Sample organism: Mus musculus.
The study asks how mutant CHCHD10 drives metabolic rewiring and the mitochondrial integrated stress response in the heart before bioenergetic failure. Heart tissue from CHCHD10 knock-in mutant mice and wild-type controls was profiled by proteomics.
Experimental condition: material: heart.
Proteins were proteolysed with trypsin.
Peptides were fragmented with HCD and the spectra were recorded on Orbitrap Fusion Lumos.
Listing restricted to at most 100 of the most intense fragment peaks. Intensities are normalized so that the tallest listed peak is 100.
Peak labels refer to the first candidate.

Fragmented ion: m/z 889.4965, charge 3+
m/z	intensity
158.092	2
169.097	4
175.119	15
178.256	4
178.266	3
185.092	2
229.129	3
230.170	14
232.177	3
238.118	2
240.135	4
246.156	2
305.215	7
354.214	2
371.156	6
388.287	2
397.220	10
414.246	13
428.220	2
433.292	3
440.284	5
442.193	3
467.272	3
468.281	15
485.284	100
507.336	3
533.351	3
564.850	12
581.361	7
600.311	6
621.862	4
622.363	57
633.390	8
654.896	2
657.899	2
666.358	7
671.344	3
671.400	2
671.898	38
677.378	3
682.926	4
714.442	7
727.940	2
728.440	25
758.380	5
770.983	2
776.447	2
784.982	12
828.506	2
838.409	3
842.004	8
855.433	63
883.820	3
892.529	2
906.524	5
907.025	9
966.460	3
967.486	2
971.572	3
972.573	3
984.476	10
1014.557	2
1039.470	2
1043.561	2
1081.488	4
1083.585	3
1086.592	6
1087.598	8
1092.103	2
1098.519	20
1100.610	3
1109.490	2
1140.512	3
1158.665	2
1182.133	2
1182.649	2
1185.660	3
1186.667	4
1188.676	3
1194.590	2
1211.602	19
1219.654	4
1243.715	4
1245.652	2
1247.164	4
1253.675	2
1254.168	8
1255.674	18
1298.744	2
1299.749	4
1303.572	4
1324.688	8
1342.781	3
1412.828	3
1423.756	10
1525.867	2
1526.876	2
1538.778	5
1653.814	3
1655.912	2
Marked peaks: 175.119 -> y_1 | 246.156 -> y_2 | 414.246 -> y_4 | 485.284 -> y_5 | 600.311 -> y_6 | 671.344 -> y_7 | 758.380 -> y_8 | 855.433 -> y_9 | 428.220 -> y_9²⁺ | 984.476 -> y_10 | 1098.519 -> y_11 | 1211.602 -> y_12 | 1324.688 -> y_13 | 1423.756 -> y_14 | 1538.778 -> y_15 | 1653.814 -> y_16 | 1043.561 -> y_17²⁺ | 468.281 -> b_1 | 581.361 -> b_2 | 507.336 -> b_3²⁺ | 564.850 -> b_4²⁺ | 1243.715 -> b_5 | 622.363 -> b_5²⁺ | 1342.781 -> b_6 | 671.898 -> b_6²⁺ | 728.440 -> b_7²⁺ | 784.982 -> b_8²⁺ | 842.004 -> b_9²⁺ | 906.524 -> b_10²⁺ | 158.092 -> y_1-NH3 | 229.129 -> y_2-NH3 | 397.220 -> y_4-NH3 | 838.409 -> y_9-NH3 | 966.460 -> y_10-H2O | 1081.488 -> y_11-NH3 | 440.284 -> a_1 | 883.820 -> p-NH3³⁺ | 169.097 -> internal-AP | 185.092 -> internal-PS | 240.135 -> internal-APA | 371.156 -> internal-PSAD | 442.193 -> internal-PSADA | 776.447 -> internal-IK(+304.21)DD | 305.215 -> intact tag | 907.025 -> b_10²⁺ 13C
Rank 1: (+304.21)-YIK(+304.21)DDVILNEPSADAPAAR - very high
PTMs: a TMTpro tag on the N-terminus and a TMTpro tag on K3
Calculated mass: 2665.4572 Da
Precursor error: +3.9 ppm
Bonds covered: 17 of 18
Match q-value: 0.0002
Source protein: Integral membrane protein 2B (Itm2b, O89051)
Order not shown by the fragments: P16-A17